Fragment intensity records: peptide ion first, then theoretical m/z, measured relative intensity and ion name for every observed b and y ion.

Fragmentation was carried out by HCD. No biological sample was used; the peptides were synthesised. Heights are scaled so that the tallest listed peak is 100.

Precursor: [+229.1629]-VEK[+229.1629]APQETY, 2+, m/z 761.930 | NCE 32
182.081; 4 "y1"
283.129; 5 "y2"
329.239; 18 "b1"
443.792; 31 "b4^2"
458.281; 17 "b2"
492.318; 6 "b5^2"
556.347; 46 "b6^2"
620.869; 100 "b7^2"
637.283; 17 "y5"
671.393; 54 "b8^2"
708.320; 5 "y6"
815.539; 19 "b3"
886.576; 27 "b4"
1065.578; 11 "y7"
1111.688; 5 "b6"
1194.620; 14 "y8"
1240.730; 3 "b7"

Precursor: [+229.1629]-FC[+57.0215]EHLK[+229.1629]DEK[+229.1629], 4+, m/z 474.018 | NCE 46
376.276; 60 "y1"
377.239; 75 "b1"
402.189; 21 "b4^2"
463.585; 4 "b7^3"
489.305; 30 "y4^2"
505.318; 49 "y2"
537.269; 96 "b2"
545.847; 26 "y5^2"
614.377; 6 "y6^2"
620.345; 37 "y3"
666.312; 100 "b3"

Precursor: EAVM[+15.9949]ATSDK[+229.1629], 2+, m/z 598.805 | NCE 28
201.087; 23 "b2"
300.155; 14 "b3"
376.276; 20 "y1"
447.191; 18 "b4"
449.231; 50 "y6^2"
491.303; 37 "y2"
498.765; 45 "y7^2"
518.228; 14 "b5"
578.335; 99 "y3"
679.382; 100 "y4"
750.419; 82 "y5"
897.455; 23 "y6"

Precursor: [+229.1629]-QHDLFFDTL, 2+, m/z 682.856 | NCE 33
132.102; 3 "y1"
233.150; 24 "y2"
358.229; 8 "b1"
362.203; 100 "b4^2"
435.737; 60 "b5^2"
495.288; 18 "b2"
509.271; 8 "b6^2"
566.785; 71 "b7^2"
610.315; 38 "b3"
617.309; 10 "b8^2"
723.399; 41 "b4"
870.467; 39 "b5"
1017.536; 10 "b6"
1132.562; 13 "b7"

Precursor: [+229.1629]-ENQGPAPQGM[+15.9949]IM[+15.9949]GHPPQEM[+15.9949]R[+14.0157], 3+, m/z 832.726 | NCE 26
189.135; 7 "y1"
336.170; 17 "y2"
359.213; 5 "b1"
394.192; 24 "y6^2"
462.721; 8 "y7^2"
473.256; 5 "b2"
491.232; 4 "y8^2"
564.750; 6 "y9^2"
601.314; 9 "b3"
621.292; 4 "y10^2"
658.336; 9 "b4"
690.324; 8 "y5"
787.377; 90 "y6"
826.426; 49 "b6"
835.876; 15 "y14^2"
855.401; 100 "b14^2"
981.457; 4 "y8"
1051.537; 7 "b8"
1081.004; 16 "b18^2"
1154.521; 4 "b19^2"
1572.735; 4 "b13"

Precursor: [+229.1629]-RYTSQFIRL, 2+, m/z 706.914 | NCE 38
288.203; 2 "y2"
386.271; 5 "b1"
433.240; 5 "b5^2"
506.774; 8 "b6^2"
563.316; 6 "b7^2"
641.367; 10 "b8^2"
650.382; 100 "b3"
763.446; 1 "y6"
864.494; 2 "y7"
865.473; 3 "b5"
1012.541; 3 "b6"
1027.557; 6 "y8"
1125.625; 3 "b7"

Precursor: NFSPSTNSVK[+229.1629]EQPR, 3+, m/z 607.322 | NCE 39
175.119; 22 "y1"
262.119; 35 "b2"
272.172; 10 "y2"
349.151; 10 "b3"
400.230; 12 "y3"
443.769; 5 "y5^2"
493.303; 6 "y6^2"
529.273; 4 "y4"
536.819; 6 "y7^2"
593.841; 19 "y8^2"
644.365; 24 "y9^2"
687.881; 42 "y10^2"
736.407; 100 "y11^2"
779.923; 51 "y12^2"
886.531; 3 "y5"
1072.631; 3 "y7"
1287.722; 3 "y9"

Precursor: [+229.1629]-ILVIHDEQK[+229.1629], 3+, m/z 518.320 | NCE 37
343.254; 15 "b1"
376.276; 24 "y1"
403.279; 11 "b5^2"
443.235; 25 "y5^2"
456.338; 44 "b2"
460.792; 25 "b6^2"
499.777; 3 "y6^2"
504.334; 25 "y2"
525.313; 9 "b7^2"
555.407; 100 "b3"
589.343; 3 "b8^2"
605.853; 2 "y8^2"
633.377; 36 "y3"
668.491; 72 "b4"
748.404; 62 "y4"
805.550; 1 "b5"
885.463; 14 "y5"
920.577; 2 "b6"
998.547; 3 "y6"

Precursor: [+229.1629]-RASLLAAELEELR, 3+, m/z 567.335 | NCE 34
175.119; 28 "y1"
193.639; 2 "b1^2"
229.158; 2 "b2^2"
272.674; 9 "b3^2"
288.203; 94 "y2"
329.216; 17 "b4^2"
330.190; 3 "y5^2"
385.758; 52 "b5^2"
417.246; 24 "y3"
421.276; 66 "b6^2"
456.795; 43 "b7^2"
521.316; 100 "b8^2"
544.340; 1 "b3"
546.288; 37 "y4"
577.858; 41 "b9^2"
642.380; 60 "b10^2"
657.424; 9 "b4"
659.372; 48 "y5"
706.901; 87 "b11^2"
763.443; 7 "b12^2"
788.415; 29 "y6"
841.546; 8 "b6"
859.452; 30 "y7"
912.583; 5 "b7"
930.489; 25 "y8"
1041.625; 8 "b8"
1043.573; 5 "y9"
1156.657; 1 "y10"

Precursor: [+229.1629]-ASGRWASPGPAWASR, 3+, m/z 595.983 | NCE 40
175.119; 93 "y1"
262.151; 8 "y2"
301.185; 28 "b4^2"
333.188; 11 "y3"
344.182; 12 "y6^2"
388.239; 7 "b2"
394.224; 5 "b5^2"
421.219; 13 "y8^2"
429.743; 3 "b6^2"
445.261; 12 "b3"
473.259; 15 "b7^2"
519.267; 17 "y4"
550.296; 53 "b9^2"
590.305; 28 "y5"
598.822; 17 "b10^2"
601.362; 5 "b4"
634.341; 63 "b11^2"
671.344; 4 "y12^2"
687.357; 33 "y6"
727.381; 31 "b12^2"
744.379; 45 "y7"
762.899; 9 "b13^2"
806.415; 24 "b14^2"
841.432; 100 "y8"
858.478; 4 "b6"
928.464; 56 "y9"
945.510; 8 "b7"
999.501; 21 "y10"
1099.585; 4 "b9"
1185.580; 23 "y11"
1267.674; 8 "b11"

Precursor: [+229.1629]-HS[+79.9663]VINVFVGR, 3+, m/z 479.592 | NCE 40
175.119; 53 "y1"
184.118; 13 "b1^2"
232.140; 22 "y2"
267.617; 18 "b2^2"
317.152; 4 "b3^2"
331.209; 50 "y3"
367.229; 33 "b1"
430.715; 5 "b5^2"
452.274; 4 "y8^2"
478.277; 100 "y4"
480.249; 3 "b6^2"
534.227; 6 "b2"
577.346; 40 "y5"
691.389; 64 "y6"
746.380; 2 "b4"
804.473; 9 "y7"

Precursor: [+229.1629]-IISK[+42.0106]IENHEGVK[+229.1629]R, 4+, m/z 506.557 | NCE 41
175.119; 48 "y1"
318.861; 6 "y6^3"
343.254; 100 "b1"
344.737; 35 "y4^2"
409.258; 19 "y5^2"
456.338; 61 "b2"
477.788; 38 "y6^2"
534.809; 41 "y7^2"
543.370; 55 "b3"
599.331; 71 "y8^2"
655.873; 33 "y9^2"
688.467; 9 "y4"
713.476; 35 "b4"